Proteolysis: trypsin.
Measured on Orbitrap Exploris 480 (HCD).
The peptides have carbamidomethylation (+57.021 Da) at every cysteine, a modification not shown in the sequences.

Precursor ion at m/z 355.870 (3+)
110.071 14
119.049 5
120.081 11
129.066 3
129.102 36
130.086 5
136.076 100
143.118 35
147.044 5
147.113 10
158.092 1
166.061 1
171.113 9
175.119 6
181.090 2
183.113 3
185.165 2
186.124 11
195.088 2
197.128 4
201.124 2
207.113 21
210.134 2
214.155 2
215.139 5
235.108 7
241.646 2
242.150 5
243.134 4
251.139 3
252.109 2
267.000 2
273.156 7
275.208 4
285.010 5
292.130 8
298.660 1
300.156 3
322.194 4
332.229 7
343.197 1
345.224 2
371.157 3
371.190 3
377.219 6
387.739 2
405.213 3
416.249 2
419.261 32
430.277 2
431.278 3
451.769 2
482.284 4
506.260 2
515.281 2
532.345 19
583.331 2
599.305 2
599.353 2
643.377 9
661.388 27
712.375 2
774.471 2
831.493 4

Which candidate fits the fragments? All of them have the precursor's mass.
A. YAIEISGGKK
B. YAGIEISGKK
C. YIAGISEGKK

The answer is B. Count of matched b and y ions: 7 for A, 15 for B and 6 for C.

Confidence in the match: 0.99
Interpreted peaks: {"147.11": "y1", "275.21": "y2", "332.23": "y3", "419.26": "y4", "210.13": "y4^2+", "532.35": "y5", "661.39": "y6", "774.47": "y7", "387.74": "y7^2+", "831.49": "y8", "416.25": "y8^2+", "451.77": "y9^2+", "235.11": "b2", "292.13": "b3", "405.21": "b4", "129.10": "y1-H2O", "130.09": "y1-NH3", "643.38": "y6-H2O", "322.19": "y6-H2O^2+", "207.11": "a2", "377.22": "a4", "129.07": "internal AG", "143.12": "internal GI-CO", "171.11": "internal GI", "183.11": "internal IS-H2O", "186.12": "internal GK", "201.12": "internal IS", "215.14": "internal IE-CO", "242.15": "internal AGI", "243.13": "internal IE", "273.16": "internal SGK", "300.16": "internal GIE", "371.19": "internal AGIE", "136.08": "immonium Y"}